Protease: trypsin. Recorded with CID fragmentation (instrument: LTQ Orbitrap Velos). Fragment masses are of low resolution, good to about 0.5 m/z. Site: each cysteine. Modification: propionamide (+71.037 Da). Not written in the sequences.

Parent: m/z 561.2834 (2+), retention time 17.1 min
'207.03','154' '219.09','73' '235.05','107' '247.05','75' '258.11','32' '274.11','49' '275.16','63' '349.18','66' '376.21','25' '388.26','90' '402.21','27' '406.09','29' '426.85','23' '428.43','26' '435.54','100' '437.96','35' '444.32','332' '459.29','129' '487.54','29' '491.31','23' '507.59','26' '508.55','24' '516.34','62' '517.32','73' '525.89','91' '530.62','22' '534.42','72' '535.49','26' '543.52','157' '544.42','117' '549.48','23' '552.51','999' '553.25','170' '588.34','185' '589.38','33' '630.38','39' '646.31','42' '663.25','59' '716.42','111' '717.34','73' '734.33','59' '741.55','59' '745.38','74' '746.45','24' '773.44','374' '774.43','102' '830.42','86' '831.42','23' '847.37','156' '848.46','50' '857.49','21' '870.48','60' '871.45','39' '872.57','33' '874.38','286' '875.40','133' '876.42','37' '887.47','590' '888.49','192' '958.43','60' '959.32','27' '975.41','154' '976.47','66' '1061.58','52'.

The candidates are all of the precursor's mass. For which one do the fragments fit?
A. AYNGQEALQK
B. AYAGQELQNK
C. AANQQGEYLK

A fits best.

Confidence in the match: near certain
Ions assigned:
ion	m/z
parent-H2O^2+	552.51
y8	887.47
y7	773.44
y8^2+	444.32
y8 13C	888.49
y5	588.34
parent-NH3^2+	553.25
b8	847.37
a2	207.03
b9	975.41
y4	459.29
y6	716.42
b2	235.05
y7 13C	774.43
y9^2+	525.89
y3	388.26
b8-NH3	830.42
b3	349.18
b9 13C	976.47
y2	275.16
y8-NH3	870.48
b9-NH3	958.43
b6	663.25
b7	734.33
b8 13C	848.46
b6-NH3	646.31
y8-NH3 13C	871.45
y5 13C	589.38
y2-NH3	258.11
b4	406.09
b9-NH3 13C	959.32
b8-NH3 13C	831.42